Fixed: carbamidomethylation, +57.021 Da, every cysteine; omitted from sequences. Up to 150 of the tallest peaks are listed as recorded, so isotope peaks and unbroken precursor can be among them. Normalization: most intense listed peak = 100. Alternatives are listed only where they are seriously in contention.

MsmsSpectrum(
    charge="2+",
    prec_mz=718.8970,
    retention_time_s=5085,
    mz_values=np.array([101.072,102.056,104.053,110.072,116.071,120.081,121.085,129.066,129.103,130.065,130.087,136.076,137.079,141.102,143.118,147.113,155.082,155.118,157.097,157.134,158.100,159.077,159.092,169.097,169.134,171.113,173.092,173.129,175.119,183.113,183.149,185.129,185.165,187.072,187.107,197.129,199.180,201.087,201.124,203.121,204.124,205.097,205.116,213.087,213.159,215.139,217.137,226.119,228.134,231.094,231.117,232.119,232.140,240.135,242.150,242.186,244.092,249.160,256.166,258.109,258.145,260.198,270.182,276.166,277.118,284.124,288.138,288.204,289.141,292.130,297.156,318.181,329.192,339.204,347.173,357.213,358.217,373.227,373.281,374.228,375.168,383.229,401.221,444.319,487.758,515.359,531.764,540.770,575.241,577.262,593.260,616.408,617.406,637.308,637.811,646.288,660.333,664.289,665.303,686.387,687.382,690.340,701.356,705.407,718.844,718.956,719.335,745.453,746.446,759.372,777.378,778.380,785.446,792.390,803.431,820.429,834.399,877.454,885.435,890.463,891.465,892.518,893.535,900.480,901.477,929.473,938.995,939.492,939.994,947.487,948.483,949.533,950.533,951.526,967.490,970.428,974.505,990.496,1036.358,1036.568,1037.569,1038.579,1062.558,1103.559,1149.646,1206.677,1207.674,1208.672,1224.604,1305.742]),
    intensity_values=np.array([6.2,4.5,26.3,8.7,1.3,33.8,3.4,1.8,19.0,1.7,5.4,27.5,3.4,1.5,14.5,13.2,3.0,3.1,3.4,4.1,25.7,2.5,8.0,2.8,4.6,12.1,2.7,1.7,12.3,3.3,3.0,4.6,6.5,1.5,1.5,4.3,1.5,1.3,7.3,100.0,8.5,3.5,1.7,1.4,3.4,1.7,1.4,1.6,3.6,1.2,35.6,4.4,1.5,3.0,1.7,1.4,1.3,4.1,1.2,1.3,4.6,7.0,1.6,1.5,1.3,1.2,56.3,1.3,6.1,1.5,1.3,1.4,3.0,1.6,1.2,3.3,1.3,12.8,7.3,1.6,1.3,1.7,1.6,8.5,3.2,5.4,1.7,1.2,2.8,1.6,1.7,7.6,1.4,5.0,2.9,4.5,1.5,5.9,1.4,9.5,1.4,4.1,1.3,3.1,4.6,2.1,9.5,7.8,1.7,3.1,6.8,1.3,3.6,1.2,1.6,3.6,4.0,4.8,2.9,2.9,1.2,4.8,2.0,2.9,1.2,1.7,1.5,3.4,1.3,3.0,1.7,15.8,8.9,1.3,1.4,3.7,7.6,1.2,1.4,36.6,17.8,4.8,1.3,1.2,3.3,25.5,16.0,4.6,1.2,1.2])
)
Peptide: MVGLSGFETAALIK
Estimated probability: 0.99
Next best: none
Calculated monoisotopic mass: 1435.7745 Da | Mass error: +3.4 ppm | From protein: histidine kinase (asgD, Q1CWW4)
Fragment ions:
- Imm-E, 102.056
- Imm-M, 104.053
- Imm-F, 120.081
- Imm-F isotope, 121.085
- y1-H2O, 129.103
- y1-NH3, 130.087
- y1, 147.113
- internal TA-H2O, 155.082
- internal VG, 157.097
- internal AL-CO, 157.134
- internal TA, 173.092
- internal LS-CO, 173.129
- internal LS-H2O, 183.113
- internal AL, 185.129
- internal LS, 201.124
- a2, 203.121
- a2 isotope, 204.124
- internal GF, 205.097
- b2, 231.117
- b2 isotope, 232.119
- internal GLS-H2O, 240.135
- y2-H2O, 242.186
- internal AAL, 256.166
- internal GLS, 258.145
- y2, 260.198
- internal VGL, 270.182
- internal FE, 277.118
- b3, 288.138
- b3 isotope, 289.141
- internal SGF, 292.130
- internal VGLS, 357.213
- internal VGLS isotope, 358.217
- y7(2+), 373.227
- y3, 373.281
- b4, 401.221
- y4, 444.319
- y5, 515.359
- y6, 616.408
- y6 isotope, 617.406
- y7, 745.453
- y8, 892.518
- y9, 949.533
- y9 isotope, 950.533
- y10, 1036.568
- y10 isotope, 1037.569
- y10 2nd isotope, 1038.579
- y11, 1149.646
- y12, 1206.677
- y12 isotope, 1207.674
- y12 2nd isotope, 1208.672
- y13, 1305.742
Probable second peptide in the scan: LGAEHDAFEWVDVPTALER/3 at m/z 719.02, with b2 171.113, y1 175.119, b3 242.150, y6 686.387, y8 900.480, b9 970.428

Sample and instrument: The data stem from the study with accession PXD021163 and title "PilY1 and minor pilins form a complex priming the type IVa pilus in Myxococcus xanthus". This sample is of Myxococcus xanthus DK 1622 origin. Conditions of this sample: strain: DK1622 derivative. Proteolysis was carried out with trypsin. The mass spectrometer was Q Exactive.